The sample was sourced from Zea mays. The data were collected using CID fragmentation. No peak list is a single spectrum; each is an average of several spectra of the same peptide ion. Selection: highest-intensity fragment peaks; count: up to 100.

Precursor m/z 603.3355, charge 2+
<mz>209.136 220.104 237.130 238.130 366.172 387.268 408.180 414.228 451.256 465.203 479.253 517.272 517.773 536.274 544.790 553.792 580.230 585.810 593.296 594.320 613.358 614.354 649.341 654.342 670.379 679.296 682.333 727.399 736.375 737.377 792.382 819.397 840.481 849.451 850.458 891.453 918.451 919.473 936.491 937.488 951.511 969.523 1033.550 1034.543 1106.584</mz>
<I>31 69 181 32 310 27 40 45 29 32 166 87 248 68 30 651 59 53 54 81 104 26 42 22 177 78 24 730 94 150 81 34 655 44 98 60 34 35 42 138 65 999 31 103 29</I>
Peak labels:
| m/z | ion |
|---|---|
| 387.27 | y3 +VLR |
| 613.36 | y5 +PE |
| 670.38 | y6 +G |
| 727.40 | y7 +G |
| 840.48 | y8 +L |
| 969.52 | y9 +E |
| 1106.58 | y10 +H |
| 553.79 | y10²⁺ |
| 237.13 | b2 +VH |
| 366.17 | b3 +E |
| 479.25 | b4 +L |
| 536.27 | b5 +G |
| 593.30 | b6 +G |
| 918.45 | b9 +PEV |
| 951.51 | y9-H2O |
| 544.79 | y10-H2O²⁺ |
| 209.14 | a2 |
| 451.26 | a4 |
| 594.32 | prec-H2O²⁺ |
| 238.13 | b2+i |
| 614.35 | y5+i |
Peptide candidates:
* VHELGGPEVLR [almost certain]
Formula: C53H88N16O16
Calculated monoisotopic mass: 1204.6564 Da
Stretches of unproven order: P7-E8, L10-R11